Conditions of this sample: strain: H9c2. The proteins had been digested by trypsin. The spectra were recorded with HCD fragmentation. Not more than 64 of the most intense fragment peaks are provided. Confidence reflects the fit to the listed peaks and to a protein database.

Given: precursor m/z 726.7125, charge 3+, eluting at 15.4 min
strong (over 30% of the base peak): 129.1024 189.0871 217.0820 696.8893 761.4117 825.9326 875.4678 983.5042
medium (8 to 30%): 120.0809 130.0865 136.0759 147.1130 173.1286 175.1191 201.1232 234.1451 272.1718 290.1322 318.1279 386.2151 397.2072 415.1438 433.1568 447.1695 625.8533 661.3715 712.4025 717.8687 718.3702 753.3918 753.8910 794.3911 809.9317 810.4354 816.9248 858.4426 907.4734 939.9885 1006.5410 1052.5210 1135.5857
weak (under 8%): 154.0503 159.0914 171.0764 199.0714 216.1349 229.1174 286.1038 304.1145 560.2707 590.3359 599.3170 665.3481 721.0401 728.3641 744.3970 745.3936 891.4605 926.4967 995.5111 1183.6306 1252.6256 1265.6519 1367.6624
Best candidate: KGADLNLVDSLGHNALYYSK (prob. 0.99)
Calculated monoisotopic mass: 2177.1117 Da
Precursor mass error: +1.8 ppm
Bond coverage: 13 of 19
Observed mass: 2177.116 Da
Fragment annotation:
ion	m/z
b(3)-H2O 2+	120.0809
y(1)-H2O	129.1024
y(1)-NH3	130.0865
immonium Y	136.0759
y(1)	147.1130
y(2)-H2O	216.1349
y(2)	234.1451
y(3)	397.2072
y(4)	560.2707
b(6)	599.3170
b(7)	712.4025
b(14) 2+	717.8687
b(14) 2+ iso1	718.3702
prec-NH3 3+	721.0401
y(6)	744.3970
b(15) 2+	753.3918
b(15) 2+ iso1	753.8910
b(16) 2+	809.9317
b(16) 2+ iso1	810.4354
y(7)	858.4426
b(17) 2+	891.4605
b(9)	926.4967
y(8)	995.5111
y(9)	1052.5210
b(12)	1183.6306
y(11)	1252.6256
y(12)	1367.6624